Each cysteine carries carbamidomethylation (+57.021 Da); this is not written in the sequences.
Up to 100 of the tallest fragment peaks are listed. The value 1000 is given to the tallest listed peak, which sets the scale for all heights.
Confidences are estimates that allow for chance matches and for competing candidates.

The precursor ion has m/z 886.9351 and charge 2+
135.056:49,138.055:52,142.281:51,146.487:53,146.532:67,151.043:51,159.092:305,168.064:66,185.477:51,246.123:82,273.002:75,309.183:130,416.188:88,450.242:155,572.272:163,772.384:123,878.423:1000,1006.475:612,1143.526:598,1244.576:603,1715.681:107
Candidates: {"AASWLTHQGSFHGAFR": 0.90}
Mods: none | Molecular formula: C81H113N25O21 | Monoisotopic mass: 1771.8543 Da | Precursor mass error: +0.8 ppm | Explained intensity: 81% | Backbone bonds with an ion: 7 of 15 | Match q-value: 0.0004 | Protein match: Complement C4-B (C4b, P01029) | Protein positions: 1281-1296 | Taxon: Mus musculus | Neutral mass: 1771.856 Da | Residues the ladder does not order: A1-S3, G9-H12, G13-R16
Fragment assignments:
| m/z | ion |
|---|---|
| 159.092 | W immonium |
| 416.188 | b4 |
| 450.242 | y4 |
| 572.272 | y10++ |
| 772.384 | y13++ |
| 878.423 | y8 |
| 1006.475 | y9 |
| 1143.526 | y10 |
| 1244.576 | y11 |

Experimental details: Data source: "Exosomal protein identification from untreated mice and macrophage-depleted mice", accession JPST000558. Sample species: Mus musculus. Proteolytic enzyme: trypsin. Measurements were performed with Q Exactive as the instrument.